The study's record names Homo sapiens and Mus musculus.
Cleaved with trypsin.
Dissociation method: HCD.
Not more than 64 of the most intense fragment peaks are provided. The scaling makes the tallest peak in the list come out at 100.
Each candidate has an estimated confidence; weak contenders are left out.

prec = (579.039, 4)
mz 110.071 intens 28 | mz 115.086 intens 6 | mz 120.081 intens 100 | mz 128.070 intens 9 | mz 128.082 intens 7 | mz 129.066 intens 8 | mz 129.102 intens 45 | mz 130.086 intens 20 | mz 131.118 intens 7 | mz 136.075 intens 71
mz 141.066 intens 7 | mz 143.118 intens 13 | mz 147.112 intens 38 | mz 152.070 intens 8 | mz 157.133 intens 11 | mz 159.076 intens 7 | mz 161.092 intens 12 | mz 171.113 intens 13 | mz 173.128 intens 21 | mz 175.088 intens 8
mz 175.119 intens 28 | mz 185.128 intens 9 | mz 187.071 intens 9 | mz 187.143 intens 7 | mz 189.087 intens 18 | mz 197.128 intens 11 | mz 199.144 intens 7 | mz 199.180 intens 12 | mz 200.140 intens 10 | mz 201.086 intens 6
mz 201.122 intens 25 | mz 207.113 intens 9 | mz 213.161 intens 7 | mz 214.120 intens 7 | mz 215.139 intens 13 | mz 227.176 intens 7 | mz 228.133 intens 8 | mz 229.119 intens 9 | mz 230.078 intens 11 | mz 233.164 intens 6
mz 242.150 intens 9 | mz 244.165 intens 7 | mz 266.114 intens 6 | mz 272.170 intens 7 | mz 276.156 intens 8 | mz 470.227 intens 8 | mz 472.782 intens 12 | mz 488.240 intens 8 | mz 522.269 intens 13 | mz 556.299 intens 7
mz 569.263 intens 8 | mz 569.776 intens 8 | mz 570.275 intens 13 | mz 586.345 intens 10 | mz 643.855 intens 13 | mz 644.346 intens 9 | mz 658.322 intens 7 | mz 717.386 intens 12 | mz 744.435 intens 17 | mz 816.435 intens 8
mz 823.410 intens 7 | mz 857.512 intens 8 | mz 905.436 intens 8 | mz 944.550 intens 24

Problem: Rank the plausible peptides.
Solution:
1) TSIDAYDNFDNISLAQRLEK (prob. 0.99)

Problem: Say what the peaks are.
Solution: {"120.081": "immonium F", "129.102": "y(1)-H2O", "130.086": "y(1)-NH3", "136.075": "immonium Y", "147.112": "y(1)", "157.133": "int LA-CO", "159.076": "int DA-CO", "161.092": "a(2)", "173.128": "int SI-CO", "185.128": "int LA", "187.071": "int DA", "189.087": "b(2)", "200.140": "int NI-CO", "201.122": "int SI", "228.133": "int NI", "229.119": "int ID", "230.078": "int DN", "276.156": "y(2)", "470.227": "b(5)-H2O", "472.782": "y(8)++", "488.240": "b(5)", "586.345": "y(10)++", "643.855": "y(11)++", "717.386": "y(12)++", "744.435": "y(6)", "823.410": "y(14)-NH3++", "857.512": "y(7)", "944.550": "y(8)"}

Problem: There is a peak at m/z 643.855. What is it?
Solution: mz=643.855; ion=y(11)++; description=the last 11 residues (DNISLAQRLEK), charge 2+

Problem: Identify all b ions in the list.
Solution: b2 and b5.

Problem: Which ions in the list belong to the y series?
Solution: y1, y2, y6, y7, y8, y10, y11 and y12.

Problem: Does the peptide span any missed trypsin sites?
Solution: No cut occurred after R17, so the count is 1.